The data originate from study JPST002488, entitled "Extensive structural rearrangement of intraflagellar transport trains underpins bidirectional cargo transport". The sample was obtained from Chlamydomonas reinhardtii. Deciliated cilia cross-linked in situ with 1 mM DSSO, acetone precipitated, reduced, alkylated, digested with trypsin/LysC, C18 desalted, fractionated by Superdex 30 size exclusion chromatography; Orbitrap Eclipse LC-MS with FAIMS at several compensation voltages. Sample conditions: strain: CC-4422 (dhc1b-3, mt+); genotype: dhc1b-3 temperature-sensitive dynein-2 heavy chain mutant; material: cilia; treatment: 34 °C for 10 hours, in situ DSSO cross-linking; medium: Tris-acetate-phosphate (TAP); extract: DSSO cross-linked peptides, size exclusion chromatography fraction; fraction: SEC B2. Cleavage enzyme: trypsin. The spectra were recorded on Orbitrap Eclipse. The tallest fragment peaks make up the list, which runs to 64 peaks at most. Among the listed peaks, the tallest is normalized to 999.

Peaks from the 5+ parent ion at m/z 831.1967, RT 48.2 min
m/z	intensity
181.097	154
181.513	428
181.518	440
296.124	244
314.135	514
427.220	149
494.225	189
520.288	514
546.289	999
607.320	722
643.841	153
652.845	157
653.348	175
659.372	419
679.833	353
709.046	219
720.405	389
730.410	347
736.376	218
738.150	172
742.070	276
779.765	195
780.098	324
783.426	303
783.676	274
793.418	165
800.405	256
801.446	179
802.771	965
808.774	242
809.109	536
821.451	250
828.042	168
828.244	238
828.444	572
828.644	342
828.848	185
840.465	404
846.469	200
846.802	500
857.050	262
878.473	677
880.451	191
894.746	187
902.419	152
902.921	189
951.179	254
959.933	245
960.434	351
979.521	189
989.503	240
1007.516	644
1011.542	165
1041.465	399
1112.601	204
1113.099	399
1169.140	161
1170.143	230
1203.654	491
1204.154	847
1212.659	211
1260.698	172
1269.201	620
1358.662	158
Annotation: 546.289: y6, 659.372: y7, 1041.465: y20++, 679.833: b13++, 960.434: y19++ isotope, 730.410: y8, 959.933: y19++, 736.376: b14++, 880.451: b9, 979.521: b10, 902.921: y18++ isotope, 801.446: y9, 1358.662: b13, 902.419: y18++
Call: VSSAIHGLDVTYDLLTQEQYDDYMAHDQAAAALGSTGPK
Estimated confidence: 90%
Modified residues: none; Molecular formula: C180H275N47O64S; Precursor mass error: +1.0 ppm; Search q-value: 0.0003; Source protein: Deleted in lung and esophageal cancer protein 1 Ig-like domain-containing protein (CHLRE_06g296850v5, A0A2K3DQM4); Position in protein: 1221-1259; Measured neutral mass: 4150.947 Da; Stretches of unproven order: V1-D9, T11-D13, L15-Q19, D22-A30, G34-K39